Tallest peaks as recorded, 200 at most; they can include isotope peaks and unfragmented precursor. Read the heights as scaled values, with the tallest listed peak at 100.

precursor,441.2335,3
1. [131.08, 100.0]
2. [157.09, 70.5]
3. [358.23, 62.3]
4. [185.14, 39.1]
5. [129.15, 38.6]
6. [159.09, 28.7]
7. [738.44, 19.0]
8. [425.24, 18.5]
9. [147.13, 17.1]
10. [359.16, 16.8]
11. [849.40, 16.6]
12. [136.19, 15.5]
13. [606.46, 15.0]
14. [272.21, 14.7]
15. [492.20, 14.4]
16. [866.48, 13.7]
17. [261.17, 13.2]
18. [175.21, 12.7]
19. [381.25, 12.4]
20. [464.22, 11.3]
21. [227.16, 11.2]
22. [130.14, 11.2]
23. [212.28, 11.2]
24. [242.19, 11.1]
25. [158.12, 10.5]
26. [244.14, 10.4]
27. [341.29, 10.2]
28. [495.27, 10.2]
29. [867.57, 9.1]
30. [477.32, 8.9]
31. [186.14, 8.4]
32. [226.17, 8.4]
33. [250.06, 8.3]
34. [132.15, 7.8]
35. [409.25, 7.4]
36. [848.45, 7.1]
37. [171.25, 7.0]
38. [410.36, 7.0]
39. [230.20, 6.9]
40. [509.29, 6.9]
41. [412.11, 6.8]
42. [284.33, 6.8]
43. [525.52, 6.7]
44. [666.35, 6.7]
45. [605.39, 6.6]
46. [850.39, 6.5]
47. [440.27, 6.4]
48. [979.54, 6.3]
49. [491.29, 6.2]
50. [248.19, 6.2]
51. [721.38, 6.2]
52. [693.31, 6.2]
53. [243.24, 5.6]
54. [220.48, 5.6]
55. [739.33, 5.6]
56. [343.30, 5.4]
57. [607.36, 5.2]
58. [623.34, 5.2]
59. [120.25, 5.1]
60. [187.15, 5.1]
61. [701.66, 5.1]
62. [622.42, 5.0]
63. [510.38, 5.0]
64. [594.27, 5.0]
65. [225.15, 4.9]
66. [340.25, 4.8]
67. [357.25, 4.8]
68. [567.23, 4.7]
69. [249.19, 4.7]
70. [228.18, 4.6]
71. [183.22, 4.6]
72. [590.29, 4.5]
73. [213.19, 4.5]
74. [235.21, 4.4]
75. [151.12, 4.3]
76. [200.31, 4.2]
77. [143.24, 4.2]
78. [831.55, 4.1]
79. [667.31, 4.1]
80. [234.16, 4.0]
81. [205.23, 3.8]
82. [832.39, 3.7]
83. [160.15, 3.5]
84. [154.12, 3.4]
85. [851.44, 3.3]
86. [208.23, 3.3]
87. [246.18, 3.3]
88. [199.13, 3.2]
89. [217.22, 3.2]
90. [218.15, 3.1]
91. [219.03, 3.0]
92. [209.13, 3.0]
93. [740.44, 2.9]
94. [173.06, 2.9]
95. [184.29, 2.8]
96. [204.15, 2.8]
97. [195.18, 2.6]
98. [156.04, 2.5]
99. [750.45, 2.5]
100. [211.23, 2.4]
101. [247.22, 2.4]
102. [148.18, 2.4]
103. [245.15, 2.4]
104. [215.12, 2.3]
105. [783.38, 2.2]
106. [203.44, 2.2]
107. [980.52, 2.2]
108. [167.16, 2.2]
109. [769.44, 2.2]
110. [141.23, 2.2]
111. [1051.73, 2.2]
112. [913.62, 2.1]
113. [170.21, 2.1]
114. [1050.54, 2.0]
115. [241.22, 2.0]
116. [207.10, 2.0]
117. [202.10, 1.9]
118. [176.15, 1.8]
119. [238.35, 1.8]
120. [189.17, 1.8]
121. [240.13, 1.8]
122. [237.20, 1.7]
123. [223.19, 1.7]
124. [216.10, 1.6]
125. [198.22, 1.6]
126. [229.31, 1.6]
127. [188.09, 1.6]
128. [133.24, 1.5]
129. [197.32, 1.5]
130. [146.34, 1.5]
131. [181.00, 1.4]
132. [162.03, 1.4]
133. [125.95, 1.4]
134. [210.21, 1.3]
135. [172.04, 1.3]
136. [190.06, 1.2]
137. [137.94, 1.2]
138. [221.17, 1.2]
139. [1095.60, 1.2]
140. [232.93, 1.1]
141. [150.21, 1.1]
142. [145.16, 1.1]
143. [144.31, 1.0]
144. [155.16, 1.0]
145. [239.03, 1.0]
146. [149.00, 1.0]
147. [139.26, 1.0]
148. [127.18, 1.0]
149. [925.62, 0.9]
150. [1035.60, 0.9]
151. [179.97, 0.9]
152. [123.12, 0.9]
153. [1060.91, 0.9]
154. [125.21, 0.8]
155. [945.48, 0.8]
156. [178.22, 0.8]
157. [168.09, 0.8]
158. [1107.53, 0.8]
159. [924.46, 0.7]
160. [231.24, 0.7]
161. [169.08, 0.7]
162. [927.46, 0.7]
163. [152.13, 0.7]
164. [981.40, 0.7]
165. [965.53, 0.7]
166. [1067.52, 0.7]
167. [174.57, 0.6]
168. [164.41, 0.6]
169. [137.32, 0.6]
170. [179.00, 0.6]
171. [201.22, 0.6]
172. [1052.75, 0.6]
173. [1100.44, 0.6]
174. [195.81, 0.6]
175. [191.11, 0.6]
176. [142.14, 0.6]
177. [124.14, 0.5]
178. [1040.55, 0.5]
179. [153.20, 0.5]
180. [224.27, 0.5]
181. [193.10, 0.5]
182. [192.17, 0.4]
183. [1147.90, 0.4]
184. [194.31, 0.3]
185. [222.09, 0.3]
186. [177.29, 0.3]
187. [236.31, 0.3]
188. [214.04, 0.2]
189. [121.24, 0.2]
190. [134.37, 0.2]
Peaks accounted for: 147.13 (y_1+), 261.17 (y_2+), 358.23 (y_3+), 495.27 (y_4+), 623.34 (y_5+), 738.44 (y_6+), 866.48 (y_7+), 979.54 (y_8+), 1050.54 (y_9+), 159.09 (b_2+), 272.21 (b_3+), 343.30 (b_4+), 129.15 (y_1-H2O+), 340.25 (y_3-H2O+), 477.32 (y_4-H2O+), 849.40 (y_7-NH3+), 131.08 (a_2+), 244.14 (a_3+ or y_2-NH3+), 341.29 (b_7-H2O++ or y_3-NH3+), 359.16 (y_3+ 13C), 739.33 (y_6+ 13C), 850.39 (y_7-NH3+ 13C), 867.57 (y_7+ 13C), 980.52 (y_8+ 13C)
Hits:
#1 SAIALQDQHPNK (99%)
Modifications: none; Chemical formula: C56H92N18O19; Theoretical neutral mass: 1320.6786 Da; Intensity explained: 39%; Backbone bonds with an ion: 10 of 11; Neutral mass: 1320.679 Da; Stretches of unproven order: S1-A2

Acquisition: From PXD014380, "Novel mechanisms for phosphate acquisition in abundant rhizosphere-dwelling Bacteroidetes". Sample: Flavobacterium sp. 316. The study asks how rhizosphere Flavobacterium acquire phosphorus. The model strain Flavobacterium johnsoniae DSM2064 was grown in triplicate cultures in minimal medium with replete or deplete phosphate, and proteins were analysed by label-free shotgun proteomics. Cultures in Minimal A medium (glucose) with 1.4 mM or 50 µM KH2PO4, harvested mid-exponential (~18 h); tryptic peptides, nanoLC reversed phase C18 (PepMap), Orbitrap Fusion, HCD with ion trap MS2, label-free quantification (MaxQuant). The sample: strain: DSM2064 (UW101); treatment: phosphate deplete; dose: 50 µM KH2PO4; medium: Minimal A medium with glucose. Digested with trypsin. Data were collected on Orbitrap Fusion ETD. Low-resolution MS/MS; allow 0.5 m/z on fragment masses.